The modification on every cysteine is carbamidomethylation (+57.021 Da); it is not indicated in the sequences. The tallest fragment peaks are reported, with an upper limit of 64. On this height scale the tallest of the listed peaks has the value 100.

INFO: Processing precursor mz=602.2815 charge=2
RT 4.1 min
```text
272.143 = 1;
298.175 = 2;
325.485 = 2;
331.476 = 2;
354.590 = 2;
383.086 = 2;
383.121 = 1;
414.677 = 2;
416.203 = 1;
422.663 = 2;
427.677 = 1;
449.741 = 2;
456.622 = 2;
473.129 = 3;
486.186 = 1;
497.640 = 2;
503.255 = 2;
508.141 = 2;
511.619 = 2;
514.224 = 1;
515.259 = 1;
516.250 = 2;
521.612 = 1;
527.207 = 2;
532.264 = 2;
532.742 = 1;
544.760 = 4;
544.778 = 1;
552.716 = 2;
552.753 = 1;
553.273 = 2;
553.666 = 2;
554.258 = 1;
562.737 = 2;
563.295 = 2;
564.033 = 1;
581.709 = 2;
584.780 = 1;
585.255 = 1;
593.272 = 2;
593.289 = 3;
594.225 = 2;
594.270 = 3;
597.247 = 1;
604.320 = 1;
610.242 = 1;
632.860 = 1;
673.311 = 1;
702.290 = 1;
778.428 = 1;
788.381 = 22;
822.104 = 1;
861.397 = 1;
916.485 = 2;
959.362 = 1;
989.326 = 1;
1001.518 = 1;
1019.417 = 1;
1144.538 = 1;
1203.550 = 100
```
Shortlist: {"DGDKPEETQGK": 0.90}
Modifications: none; Chemical formula: C48H78N14O22; Mass error: +5.8 ppm; Backbone bonds with an ion: 4 of 10; Observed mass: 1202.548 Da; Order taken from the database: P5-K11
Explained peaks:
```text
272.143 = 1 [n/a];
298.175 = 2 [n/a];
325.485 = 2 [n/a];
331.476 = 2 [n/a];
354.590 = 2 [n/a];
383.086 = 2 [n/a];
383.121 = 1 [n/a];
414.677 = 2 [n/a];
416.203 = 1 [n/a];
422.663 = 2 [n/a];
427.677 = 1 [b(8)-H2O++];
449.741 = 2 [y(8)-H2O++];
456.622 = 2 [n/a];
473.129 = 3 [n/a];
486.186 = 1 [n/a];
497.640 = 2 [n/a];
503.255 = 2 [n/a];
508.141 = 2 [n/a];
511.619 = 2 [n/a];
514.224 = 1 [n/a];
515.259 = 1 [n/a];
516.250 = 2 [y(9)++];
521.612 = 1 [n/a];
527.207 = 2 [n/a];
532.264 = 2 [n/a];
532.742 = 1 [n/a];
544.760 = 4 [y(10)++];
544.778 = 1 [n/a];
552.716 = 2 [n/a];
552.753 = 1 [n/a];
553.273 = 2 [n/a];
553.666 = 2 [n/a];
554.258 = 1 [n/a];
562.737 = 2 [n/a];
563.295 = 2 [n/a];
564.033 = 1 [n/a];
581.709 = 2 [n/a];
584.780 = 1 [n/a];
585.255 = 1 [n/a];
593.272 = 2 [precursor-H2O++];
593.289 = 3 [n/a];
594.225 = 2 [n/a];
594.270 = 3 [n/a];
597.247 = 1 [n/a];
604.320 = 1 [n/a];
610.242 = 1 [n/a];
632.860 = 1 [n/a];
673.311 = 1 [y(6)-H2O+];
702.290 = 1 [n/a];
778.428 = 1 [n/a];
788.381 = 22 [y(7)+];
822.104 = 1 [n/a];
861.397 = 1 [n/a];
916.485 = 2 [y(8)+];
959.362 = 1 [n/a];
989.326 = 1 [n/a];
1001.518 = 1 [n/a];
1019.417 = 1 [n/a];
1144.538 = 1 [n/a];
1203.550 = 100 [precursor+]
```

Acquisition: Sample origin: Homo sapiens. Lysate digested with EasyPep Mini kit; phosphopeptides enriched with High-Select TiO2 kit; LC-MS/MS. Conditions of this sample: strain: HEK293T; material: cell lysate; extract: TiO2 phosphopeptide enrichment. Digestion: trypsin.